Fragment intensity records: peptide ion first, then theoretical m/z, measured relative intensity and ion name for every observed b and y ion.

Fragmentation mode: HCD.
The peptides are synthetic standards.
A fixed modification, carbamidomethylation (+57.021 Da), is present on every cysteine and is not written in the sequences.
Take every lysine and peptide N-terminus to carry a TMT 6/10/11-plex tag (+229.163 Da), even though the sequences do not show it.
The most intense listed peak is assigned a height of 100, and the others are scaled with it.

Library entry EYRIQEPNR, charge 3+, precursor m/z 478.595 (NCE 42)
175.119 (I=87) (y1)
193.611 (I=7) (y3(2+))
289.162 (I=7) (y2)
339.692 (I=37) (b3(2+))
359.213 (I=51) (b1)
386.215 (I=100) (y3)
396.234 (I=10) (b4(2+))
456.754 (I=2) (y7(2+))
460.264 (I=30) (b5(2+))
515.257 (I=18) (y4)
522.276 (I=22) (b2)
524.785 (I=30) (b6(2+))
538.286 (I=32) (y8(2+))
573.311 (I=6) (b7(2+))
630.333 (I=12) (b8(2+))
643.316 (I=21) (y5)
756.400 (I=13) (y6)
791.461 (I=2) (b4)

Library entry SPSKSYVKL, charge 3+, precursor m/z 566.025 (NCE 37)
317.202 (I=83) (b1)
429.776 (I=12) (b4(2+))
473.292 (I=15) (b5(2+))
489.360 (I=26) (y2)
501.287 (I=4) (b3)
554.824 (I=29) (b6(2+))
588.428 (I=17) (y3)
598.394 (I=6) (y6(2+))
604.358 (I=22) (b7(2+))
641.910 (I=6) (y7(2+))
690.437 (I=100) (y8(2+))
751.492 (I=9) (y4)
838.524 (I=11) (y5)
1108.640 (I=2) (b6)
1207.709 (I=3) (b7)

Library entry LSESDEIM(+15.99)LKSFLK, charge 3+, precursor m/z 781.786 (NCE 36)
343.254 (I=82) (b1)
376.276 (I=88) (y1)
430.286 (I=29) (b2)
489.360 (I=41) (y2)
540.863 (I=35) (y5(2+))
559.329 (I=41) (b3)
597.405 (I=47) (y6(2+))
636.428 (I=41) (y3)
646.361 (I=12) (b4)
670.922 (I=6) (y7(2+))
723.460 (I=100) (y4)
727.464 (I=12) (y8(2+))
791.986 (I=18) (y9(2+))
810.950 (I=24) (b10(2+))
854.466 (I=6) (b11(2+))
890.430 (I=82) (b6)
893.015 (I=6) (y11(2+))
928.000 (I=6) (b12(2+))
984.542 (I=24) (b13(2+))
1001.053 (I=24) (y13(2+))
1003.515 (I=53) (b7)
1080.718 (I=24) (y5)
1150.550 (I=12) (b8)
1193.802 (I=18) (y6)
1968.076 (I=6) (b13)

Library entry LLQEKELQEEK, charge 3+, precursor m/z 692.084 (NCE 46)
343.254 (I=100) (b1)
376.276 (I=47) (y1)
456.338 (I=56) (b2)
505.318 (I=27) (y2)
535.852 (I=4) (b5(2+))
584.397 (I=30) (b3)
600.374 (I=9) (b6(2+))
634.361 (I=20) (y3)
713.440 (I=21) (b4)
762.419 (I=9) (y4)
875.504 (I=10) (y5)
1004.546 (I=8) (y6)

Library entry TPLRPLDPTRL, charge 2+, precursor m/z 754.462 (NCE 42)
288.203 (I=3) (y2)
331.218 (I=20) (b1)
389.251 (I=2) (y3)
486.303 (I=100) (y4)
511.813 (I=21) (b7(2+))
541.355 (I=4) (b3)
688.914 (I=3) (b10(2+))
697.456 (I=5) (b4)
811.467 (I=4) (y7)
907.593 (I=3) (b6)
1022.620 (I=51) (b7)

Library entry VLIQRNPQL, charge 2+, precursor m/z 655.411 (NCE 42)
132.102 (I=1) (y1)
260.160 (I=11) (y2)
329.239 (I=86) (b1)
357.213 (I=43) (y3)
420.287 (I=59) (b5(2+))
442.323 (I=100) (b2)
471.256 (I=6) (y4)
477.308 (I=31) (b6(2+))
525.835 (I=5) (b7(2+))
555.407 (I=80) (b3)
589.864 (I=10) (b8(2+))
627.357 (I=9) (y5)
683.465 (I=41) (b4)
755.416 (I=20) (y6)
839.566 (I=6) (b5)
868.500 (I=32) (y7)
953.609 (I=4) (b6)
981.584 (I=40) (y8)

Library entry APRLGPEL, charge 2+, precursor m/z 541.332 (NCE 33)
132.102 (I=7) (y1)
261.145 (I=2) (y2)
301.207 (I=53) (b1)
334.226 (I=7) (b4(2+))
358.197 (I=32) (y3)
362.737 (I=20) (b5(2+))
411.263 (I=8) (b6(2+))
415.219 (I=15) (y4)
475.785 (I=100) (b7(2+))
528.303 (I=6) (y5)
554.361 (I=6) (b3)
781.457 (I=41) (y7)

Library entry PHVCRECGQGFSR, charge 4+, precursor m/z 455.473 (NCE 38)
175.119 (I=39) (y1)
205.113 (I=3) (y3(2+))
232.645 (I=58) (b2(2+))
262.151 (I=47) (y2)
282.179 (I=4) (b3(2+))
293.832 (I=6) (b5(3+))
327.223 (I=8) (b1)
336.846 (I=3) (b6(3+))
362.194 (I=5) (b4(2+))
390.190 (I=11) (b7(3+))
409.219 (I=25) (y3)
440.245 (I=6) (b5(2+))
464.282 (I=100) (b2)
466.241 (I=94) (y4)
470.890 (I=3) (b10(3+))
504.766 (I=12) (b6(2+))
548.751 (I=8) (y9(2+))
563.350 (I=10) (b3)
584.781 (I=10) (b7(2+))
594.299 (I=9) (y5)
613.292 (I=28) (b8(2+))
628.767 (I=71) (y10(2+))
651.321 (I=8) (y6)
677.321 (I=9) (b9(2+))
678.301 (I=58) (y11(2+))
705.832 (I=10) (b10(2+))
746.830 (I=5) (y12(2+))
811.352 (I=7) (y7)
940.394 (I=6) (y8)

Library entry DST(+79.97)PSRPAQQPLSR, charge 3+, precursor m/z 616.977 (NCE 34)
175.119 (I=7) (y1)
345.197 (I=7) (b1)
432.229 (I=1) (b2)
448.751 (I=3) (y8(2+))
472.288 (I=4) (y4)
477.218 (I=12) (b6(2+))
526.802 (I=3) (y9(2+))
570.318 (I=3) (y10(2+))
600.346 (I=2) (y5)
613.243 (I=4) (b3)
618.844 (I=100) (y11(2+))
625.292 (I=2) (b9(2+))
689.322 (I=3) (b10(2+))
728.405 (I=2) (y6)
752.867 (I=2) (y13(2+))
799.442 (I=2) (y7)
896.495 (I=22) (y8)

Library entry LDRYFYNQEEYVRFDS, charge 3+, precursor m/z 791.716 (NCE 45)
106.050 (I=7) (y1)
221.077 (I=13) (y2)
307.695 (I=62) (b3(2+))
343.254 (I=53) (b1)
368.145 (I=7) (y3)
389.226 (I=11) (b4(2+))
458.281 (I=100) (b2)
462.761 (I=24) (b5(2+))
524.246 (I=22) (y4)
544.292 (I=21) (b6(2+))
601.314 (I=53) (b7(2+))
614.382 (I=8) (b3)
623.315 (I=17) (y5)
665.343 (I=51) (b8(2+))
729.864 (I=58) (b9(2+))
777.446 (I=4) (b4)
786.378 (I=34) (y6)
794.386 (I=43) (b10(2+))
875.917 (I=5) (b11(2+))
915.421 (I=24) (y7)
924.514 (I=4) (b5)
1044.463 (I=14) (y8)
1087.577 (I=4) (b6)
1172.522 (I=5) (y9)
1201.620 (I=12) (b7)
1286.565 (I=4) (y10)

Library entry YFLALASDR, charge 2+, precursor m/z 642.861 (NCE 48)
175.119 (I=100) (y1)
290.146 (I=8) (y2)
377.178 (I=6) (y3)
393.234 (I=61) (b1)
448.215 (I=8) (y4)
540.302 (I=63) (b2)
561.299 (I=6) (y5)
632.336 (I=8) (y6)
653.386 (I=52) (b3)
724.423 (I=44) (b4)
745.420 (I=5) (y7)
837.507 (I=6) (b5)
892.489 (I=6) (y8)